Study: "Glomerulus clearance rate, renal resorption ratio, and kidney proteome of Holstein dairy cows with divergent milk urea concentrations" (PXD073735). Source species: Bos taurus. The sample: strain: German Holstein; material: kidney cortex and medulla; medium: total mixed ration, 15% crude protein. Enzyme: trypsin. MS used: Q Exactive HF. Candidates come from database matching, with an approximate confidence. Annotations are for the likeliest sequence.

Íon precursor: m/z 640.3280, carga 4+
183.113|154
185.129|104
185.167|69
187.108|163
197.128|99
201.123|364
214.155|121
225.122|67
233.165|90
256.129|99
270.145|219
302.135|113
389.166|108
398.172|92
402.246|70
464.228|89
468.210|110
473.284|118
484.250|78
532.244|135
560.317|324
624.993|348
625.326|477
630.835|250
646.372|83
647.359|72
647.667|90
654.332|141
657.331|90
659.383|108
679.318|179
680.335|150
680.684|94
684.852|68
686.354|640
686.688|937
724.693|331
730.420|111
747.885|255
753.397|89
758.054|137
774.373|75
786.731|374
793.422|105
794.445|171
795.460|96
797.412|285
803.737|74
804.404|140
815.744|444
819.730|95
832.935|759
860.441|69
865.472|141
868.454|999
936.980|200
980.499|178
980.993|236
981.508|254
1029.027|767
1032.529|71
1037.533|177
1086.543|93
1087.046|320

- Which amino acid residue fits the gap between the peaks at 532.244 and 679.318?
  The spacing comes out at 147.074. That corresponds to phenylalanine (F), residue mass 147.068.

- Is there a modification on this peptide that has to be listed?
  Nope.

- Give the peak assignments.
  m/z 532.244: y5+
m/z 679.318: y6+ +F
m/z 747.885: y12++
m/z 797.412: y13++ +V
m/z 832.935: y14++ +A
m/z 868.454: y15++ +A
m/z 936.980: y16++ +H
m/z 624.993: y16+++
m/z 980.499: y17++ +S
m/z 1029.027: y18++ +P
m/z 686.354: y18+++
m/z 1086.543: y19++ +D
m/z 724.693: y19+++
m/z 786.731: y21+++ +SV
m/z 815.744: y22+++ +S
m/z 201.123: b2+ +LS
m/z 183.113: b2-H2O+
m/z 270.145: b3-H2O+
m/z 187.108: int(SV)
m/z 302.135: int(SVD)
m/z 389.166: int(SSVD)
m/z 464.228: int(PSHAA)
m/z 625.326: y16+++ isotope
m/z 686.688: y18+++ isotope
m/z 980.993: y17++ isotope

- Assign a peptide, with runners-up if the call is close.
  {"LSSVDPSHAAVVNRFWLFGGNER": "99%"}

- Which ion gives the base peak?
  m/z 868.454: y15++, the last 15 residues (AAVVNRFWLFGGNER), charge 2+.

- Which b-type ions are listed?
  b2.